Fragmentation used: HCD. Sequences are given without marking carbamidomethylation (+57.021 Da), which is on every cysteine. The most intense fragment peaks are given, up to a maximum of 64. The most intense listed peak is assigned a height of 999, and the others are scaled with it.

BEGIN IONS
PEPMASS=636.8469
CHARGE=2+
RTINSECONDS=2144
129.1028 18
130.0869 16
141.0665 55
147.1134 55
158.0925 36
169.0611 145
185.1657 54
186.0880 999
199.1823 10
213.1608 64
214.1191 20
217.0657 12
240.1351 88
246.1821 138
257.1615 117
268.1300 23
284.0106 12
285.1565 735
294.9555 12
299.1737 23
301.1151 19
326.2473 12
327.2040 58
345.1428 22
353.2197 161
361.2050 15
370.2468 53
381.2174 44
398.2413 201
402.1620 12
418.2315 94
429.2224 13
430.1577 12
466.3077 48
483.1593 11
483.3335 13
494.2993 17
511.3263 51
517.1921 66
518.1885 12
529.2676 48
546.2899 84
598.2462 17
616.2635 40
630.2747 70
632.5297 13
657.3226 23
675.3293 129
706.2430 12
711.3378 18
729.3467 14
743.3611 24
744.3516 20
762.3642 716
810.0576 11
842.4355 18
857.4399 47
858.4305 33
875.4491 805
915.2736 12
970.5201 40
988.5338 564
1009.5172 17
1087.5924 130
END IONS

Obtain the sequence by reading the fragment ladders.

The uncharged mass of the precursor at m/z 636.8469 (2+) is 1271.679 Da.

Starting from water plus a proton (19.018), the y series reads from the C-terminus:
y1 147.1134: +128.0956 = K
y2 246.1821: +99.0687 = V
y3 361.2050: +115.0229 = D
y4 418.2315: +57.0265 = G
y5 546.2899: +128.0584 = Q
y6 675.3293: +129.0394 = E
y7 762.3642: +87.0349 = S
y8 875.4491: +113.0849 = L/I
y9 988.5338: +113.0847 = L/I
y10 1087.5924: +99.0586 = V
Remaining mass between the last y ion and MH+: 185.09 = perhaps A + N, or G + Q (order unknown)

b ladder, starting at 1.007 for a proton, read from the N-terminus:
b2 186.0880: +185.0807 = perhaps A + N, or G + Q (order unknown)
b3 285.1565: +99.0685 = V
b4 398.2413: +113.0848 = L/I
b5 511.3263: +113.0850 = L/I

These singly charged ions give only part of the sequence: <185.0807>VLLSEQGDVK. Each L may be isoleucine.

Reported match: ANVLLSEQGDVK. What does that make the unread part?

185.0807 Da is AN, whose residues add up to 185.080.
Total: 1271.672 Da calculated, 1271.679 Da from the precursor.

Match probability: 99%
Explained peaks:
| m/z | ion |
|---|---|
| 186.0880 | b2 |
| 875.4491 | y8 |
| 285.1565 | b3 |
| 762.3642 | y7 |
| 988.5338 | y9 |
| 398.2413 | b4 |
| 169.0611 | b2-NH3 |
| 246.1821 | y2 |
| 1087.5924 | y10 |
| 675.3293 | y6 |
| 257.1615 | a3 |
| 418.2315 | y4 |
| 546.2899 | y5 |
| 213.1608 | internal VL |
| 327.2040 | internal NVL |
| 147.1134 | y1 |
| 185.1657 | internal VL-CO |
| 370.2468 | a4 |
| 511.3263 | b5 |
| 529.2676 | y5-NH3 |
| 857.4399 | y8-H2O |
| 381.2174 | b4-NH3 |
| 970.5201 | y9-H2O |
| 158.0925 | a2 |
| 858.4305 | y8-NH3 |
| 268.1300 | b3-NH3 |
| 657.3226 | y6-H2O |
| 345.1428 | internal SEQ |
| 744.3516 | y7-H2O |
| 214.1191 | internal NV |
| 301.1151 | internal QGD |
| 129.1028 | y1-H2O |
| 494.2993 | b5-NH3 |
| 130.0869 | y1-NH3 |
| 361.2050 | y3 |
| 429.2224 | y8-H2O++ |
| 483.3335 | a5 |
| 402.1620 | internal SEQG |
| 326.2473 | internal VLL |
| 430.1577 | internal EQGD |